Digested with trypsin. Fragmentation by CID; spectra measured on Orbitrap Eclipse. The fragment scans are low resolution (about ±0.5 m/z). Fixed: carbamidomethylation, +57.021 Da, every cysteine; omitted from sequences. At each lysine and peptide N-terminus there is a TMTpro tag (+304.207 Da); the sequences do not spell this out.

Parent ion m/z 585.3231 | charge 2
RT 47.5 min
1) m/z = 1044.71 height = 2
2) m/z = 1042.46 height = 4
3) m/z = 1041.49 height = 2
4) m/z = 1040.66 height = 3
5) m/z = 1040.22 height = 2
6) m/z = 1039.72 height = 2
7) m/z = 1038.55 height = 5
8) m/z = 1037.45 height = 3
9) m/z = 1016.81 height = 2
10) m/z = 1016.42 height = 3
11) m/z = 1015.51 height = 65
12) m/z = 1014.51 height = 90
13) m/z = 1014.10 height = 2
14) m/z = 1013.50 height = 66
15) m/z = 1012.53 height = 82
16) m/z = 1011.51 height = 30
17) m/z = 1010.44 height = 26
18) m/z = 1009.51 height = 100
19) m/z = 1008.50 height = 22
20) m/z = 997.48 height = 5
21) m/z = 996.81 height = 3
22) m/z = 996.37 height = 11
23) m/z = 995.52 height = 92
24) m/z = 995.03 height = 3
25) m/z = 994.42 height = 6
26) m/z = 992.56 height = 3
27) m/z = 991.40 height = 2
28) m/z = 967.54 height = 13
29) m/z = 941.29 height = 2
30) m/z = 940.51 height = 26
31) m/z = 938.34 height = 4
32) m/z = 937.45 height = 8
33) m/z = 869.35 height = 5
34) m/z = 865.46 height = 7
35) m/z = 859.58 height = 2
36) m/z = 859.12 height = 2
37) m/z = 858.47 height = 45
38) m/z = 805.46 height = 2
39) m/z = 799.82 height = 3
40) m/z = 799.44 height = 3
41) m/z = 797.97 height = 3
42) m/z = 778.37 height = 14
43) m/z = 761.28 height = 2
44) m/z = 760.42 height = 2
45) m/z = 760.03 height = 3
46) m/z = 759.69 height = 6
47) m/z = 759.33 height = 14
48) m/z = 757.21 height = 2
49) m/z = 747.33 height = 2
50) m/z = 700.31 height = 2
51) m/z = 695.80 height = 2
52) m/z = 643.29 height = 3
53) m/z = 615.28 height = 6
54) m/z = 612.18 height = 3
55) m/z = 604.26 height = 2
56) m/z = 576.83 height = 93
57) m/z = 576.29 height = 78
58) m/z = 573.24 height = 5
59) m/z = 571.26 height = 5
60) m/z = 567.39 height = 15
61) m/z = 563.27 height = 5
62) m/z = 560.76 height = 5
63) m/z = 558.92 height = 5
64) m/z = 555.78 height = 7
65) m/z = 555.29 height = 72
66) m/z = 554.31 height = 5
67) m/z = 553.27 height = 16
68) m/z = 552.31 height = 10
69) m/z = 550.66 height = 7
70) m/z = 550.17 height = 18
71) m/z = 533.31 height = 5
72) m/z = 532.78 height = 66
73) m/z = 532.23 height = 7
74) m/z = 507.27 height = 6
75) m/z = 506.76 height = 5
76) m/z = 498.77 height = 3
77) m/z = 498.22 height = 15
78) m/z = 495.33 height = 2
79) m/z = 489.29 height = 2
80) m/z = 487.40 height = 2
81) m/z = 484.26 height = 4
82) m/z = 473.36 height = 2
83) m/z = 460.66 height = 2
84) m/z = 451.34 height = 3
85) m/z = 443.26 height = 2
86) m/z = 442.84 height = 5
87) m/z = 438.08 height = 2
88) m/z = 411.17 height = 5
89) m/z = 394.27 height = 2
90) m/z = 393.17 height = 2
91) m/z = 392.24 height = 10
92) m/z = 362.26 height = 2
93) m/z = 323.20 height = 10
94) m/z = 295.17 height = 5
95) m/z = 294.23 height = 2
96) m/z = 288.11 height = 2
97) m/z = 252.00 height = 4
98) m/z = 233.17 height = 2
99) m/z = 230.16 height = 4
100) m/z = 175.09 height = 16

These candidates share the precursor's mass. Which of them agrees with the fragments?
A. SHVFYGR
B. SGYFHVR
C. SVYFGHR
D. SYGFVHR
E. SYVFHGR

D, i.e. SYGFVHR. Tally of matched b and y ions: 6 for A, 8 for B, 6 for C, 11 for D and 8 for E.

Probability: 99%
Fragment matches: 175.09 y1, 411.17 y3, 615.28 y5, 778.37 y6, 392.24 b1, 555.29 b2, 759.33 b4, 858.47 b5, 995.52 b6, 498.22 b6++, 295.17 y2-NH3, 967.54 a6, 576.29 prec-H2O++, 996.37 b6 M+1